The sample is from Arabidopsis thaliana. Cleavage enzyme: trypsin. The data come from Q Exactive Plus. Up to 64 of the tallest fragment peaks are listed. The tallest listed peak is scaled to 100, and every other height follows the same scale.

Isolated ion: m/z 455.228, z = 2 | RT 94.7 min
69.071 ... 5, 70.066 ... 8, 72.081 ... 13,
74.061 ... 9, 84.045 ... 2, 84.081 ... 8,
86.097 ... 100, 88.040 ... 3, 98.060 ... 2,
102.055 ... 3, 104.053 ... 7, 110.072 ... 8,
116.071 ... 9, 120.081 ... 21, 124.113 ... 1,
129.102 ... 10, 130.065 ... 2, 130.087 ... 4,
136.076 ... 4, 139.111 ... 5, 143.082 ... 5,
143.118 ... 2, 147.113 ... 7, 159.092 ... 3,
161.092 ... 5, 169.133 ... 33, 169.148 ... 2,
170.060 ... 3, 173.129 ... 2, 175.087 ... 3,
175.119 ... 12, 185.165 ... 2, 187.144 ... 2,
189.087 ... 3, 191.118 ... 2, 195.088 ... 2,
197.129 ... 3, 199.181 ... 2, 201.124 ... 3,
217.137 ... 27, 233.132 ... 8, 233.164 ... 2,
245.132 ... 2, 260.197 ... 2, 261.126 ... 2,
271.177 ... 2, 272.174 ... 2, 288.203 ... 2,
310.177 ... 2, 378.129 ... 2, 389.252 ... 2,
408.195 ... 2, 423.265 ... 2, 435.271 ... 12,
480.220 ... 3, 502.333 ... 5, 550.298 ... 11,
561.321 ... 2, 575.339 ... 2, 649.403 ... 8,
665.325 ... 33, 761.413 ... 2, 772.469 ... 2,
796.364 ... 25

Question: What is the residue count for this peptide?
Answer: A total of 7 residues.

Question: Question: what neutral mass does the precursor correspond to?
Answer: 908.441 Da, which is the difference m/z − 1.00728 multiplied by 2.

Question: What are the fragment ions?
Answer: Imm-L/I (86.097); Imm-D (88.040); Imm-M (104.053); Imm-F (120.081); y1 (175.119); a2 (217.137); b2 (245.132); y2-NH3 (271.177); y2 (288.203); internal DDF (378.129); y3 (435.271); y4 (550.298); y5 (665.325); y6 (796.364)

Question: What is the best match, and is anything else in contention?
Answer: IMDDFLR
Confidence: firm, 99%

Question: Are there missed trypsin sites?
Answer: It has none.

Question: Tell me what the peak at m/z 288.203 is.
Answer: The annotation at m/z 288.203 is y2, which stands for the last 2 residues (LR), charge 1+.

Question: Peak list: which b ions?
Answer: b2.

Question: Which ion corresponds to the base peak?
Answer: Peak at m/z 86.097, assigned Imm-L/I: the immonium ion of leucine or isoleucine.